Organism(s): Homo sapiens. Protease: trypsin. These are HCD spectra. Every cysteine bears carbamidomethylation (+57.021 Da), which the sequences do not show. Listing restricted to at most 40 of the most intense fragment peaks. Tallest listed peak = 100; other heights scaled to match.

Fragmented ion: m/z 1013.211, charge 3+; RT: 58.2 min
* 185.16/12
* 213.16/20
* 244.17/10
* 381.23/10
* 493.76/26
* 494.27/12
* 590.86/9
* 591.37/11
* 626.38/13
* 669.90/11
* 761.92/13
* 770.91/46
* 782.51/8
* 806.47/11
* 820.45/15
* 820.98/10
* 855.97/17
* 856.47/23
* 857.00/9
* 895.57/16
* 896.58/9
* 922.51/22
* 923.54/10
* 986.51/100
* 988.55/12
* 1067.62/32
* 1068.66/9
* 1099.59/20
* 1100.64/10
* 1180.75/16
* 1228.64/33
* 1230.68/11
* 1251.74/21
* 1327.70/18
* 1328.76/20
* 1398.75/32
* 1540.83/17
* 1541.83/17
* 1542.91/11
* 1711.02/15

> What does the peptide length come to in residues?
It contains 29 residues.

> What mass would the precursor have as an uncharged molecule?
By the relation M = (m/z − 1.00728) × 3, M is 3036.611 Da.

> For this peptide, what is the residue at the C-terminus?
Lysine [K].

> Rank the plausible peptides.
LVVSRGGLLGDLASSDVAVELPFTLM[+15.9949]HPK - confident, 99%

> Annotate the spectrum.
a2 185.16, b2 213.16, y2 244.17, y3 381.23, y8++ 493.76, b12++ 590.86, b12++ iso1 591.37, b13++ 626.38, b14++ 669.90, b16-H2O++ 761.92, b16++ 770.91, b17++ 820.45, b18++ 855.97, b18++ iso1 856.47, b9 895.57, y8-CH4SO 922.51, y8 986.51, b11 1067.62, y9 1099.59, y10 1228.64, b13 1251.74, y11 1327.70, y12 1398.75, b16 1540.83, b16 iso1 1541.83